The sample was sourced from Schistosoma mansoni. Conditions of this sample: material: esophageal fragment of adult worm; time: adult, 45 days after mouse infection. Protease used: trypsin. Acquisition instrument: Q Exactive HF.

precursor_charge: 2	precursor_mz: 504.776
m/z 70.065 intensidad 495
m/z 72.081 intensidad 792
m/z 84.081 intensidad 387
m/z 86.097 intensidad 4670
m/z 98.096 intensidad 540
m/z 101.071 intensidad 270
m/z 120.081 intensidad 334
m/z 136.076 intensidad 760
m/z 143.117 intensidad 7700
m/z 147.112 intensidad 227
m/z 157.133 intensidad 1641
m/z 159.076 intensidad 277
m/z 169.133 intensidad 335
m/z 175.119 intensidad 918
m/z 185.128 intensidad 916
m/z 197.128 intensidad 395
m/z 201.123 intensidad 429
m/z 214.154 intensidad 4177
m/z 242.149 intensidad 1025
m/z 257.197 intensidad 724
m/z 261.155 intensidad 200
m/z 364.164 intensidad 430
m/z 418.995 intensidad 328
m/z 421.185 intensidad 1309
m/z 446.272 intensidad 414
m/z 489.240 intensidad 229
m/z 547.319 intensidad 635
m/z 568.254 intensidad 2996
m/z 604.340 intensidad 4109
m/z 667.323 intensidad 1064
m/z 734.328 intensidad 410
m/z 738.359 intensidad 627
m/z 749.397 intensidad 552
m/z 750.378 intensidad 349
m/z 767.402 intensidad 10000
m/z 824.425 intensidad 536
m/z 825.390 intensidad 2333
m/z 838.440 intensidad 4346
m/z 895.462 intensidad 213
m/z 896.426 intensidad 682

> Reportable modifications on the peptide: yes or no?
None to report.

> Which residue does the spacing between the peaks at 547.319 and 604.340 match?
The distance between the peaks is 57.021, which fits the residue mass of glycine (G), 57.021.

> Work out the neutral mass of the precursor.
Applying (m/z − 1.00728) × 2 yields 1007.537 Da.

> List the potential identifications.
IQYGTNKGK
Confidence: 0.99

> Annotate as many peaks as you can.
| m/z | ion |
|---|---|
| 147.112 | y1 |
| 446.272 | y4 |
| 547.319 | y5 |
| 604.340 | y6 |
| 767.402 | y7 |
| 895.462 | y8 |
| 242.149 | b2 |
| 749.397 | y7-H2O |
| 750.378 | y7-NH3 |
| 214.154 | a2 |
| 159.076 | int(GT) |
| 84.081 | imm. K-NH3 |
| 86.097 | imm. L/I |
| 101.071 | imm. Q |
| 136.076 | imm. Y |
Another precursor seems to contribute: LASAVFGC[Carbamidomethyl]GK (2+), giving b2 185.128, y3 364.164, y4 421.185, y5 568.254, y6 667.323, y7 738.359, y8 825.390, y9 896.426